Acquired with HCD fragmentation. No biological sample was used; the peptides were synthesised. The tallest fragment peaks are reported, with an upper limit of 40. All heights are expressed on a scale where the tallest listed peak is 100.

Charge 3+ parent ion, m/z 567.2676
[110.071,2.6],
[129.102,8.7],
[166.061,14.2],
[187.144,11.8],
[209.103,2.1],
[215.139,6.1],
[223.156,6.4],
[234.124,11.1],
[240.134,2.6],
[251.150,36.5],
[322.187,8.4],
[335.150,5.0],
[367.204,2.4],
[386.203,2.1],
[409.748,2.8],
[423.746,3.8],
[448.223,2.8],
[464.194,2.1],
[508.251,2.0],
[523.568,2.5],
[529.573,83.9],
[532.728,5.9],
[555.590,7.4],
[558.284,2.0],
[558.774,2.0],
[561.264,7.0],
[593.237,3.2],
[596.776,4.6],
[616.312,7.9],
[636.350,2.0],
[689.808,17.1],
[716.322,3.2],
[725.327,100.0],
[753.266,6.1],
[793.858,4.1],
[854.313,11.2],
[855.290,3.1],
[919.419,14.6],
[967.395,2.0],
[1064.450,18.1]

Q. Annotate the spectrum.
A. y2 = 335.150, y3 = 464.194, y4 = 593.237, y5 = 753.266, y6 = 854.313, y7 = 967.395, y8 = 1064.450, y8^2+ = 532.728, y9^2+ = 596.776, y11^2+ = 689.808, y12^2+ = 725.327, y13^2+ = 793.858, y13^3+ = 529.573, b2 = 251.150, b3 = 322.187, b5 = 508.251, b6 = 636.350, b7^2+ = 367.204, b8^2+ = 423.746, y12-H2O^2+ = 716.322, a2 = 223.156, precursor-H2O^3+ = 561.264, internal IT-CO = 187.144, internal HA = 209.103, internal IT = 215.139, internal AGEK = 386.203, imm H = 110.071

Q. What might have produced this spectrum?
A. IHAGEKPITC[+57.0215]EEC[+57.0215]R
Assignment confidence: 0.99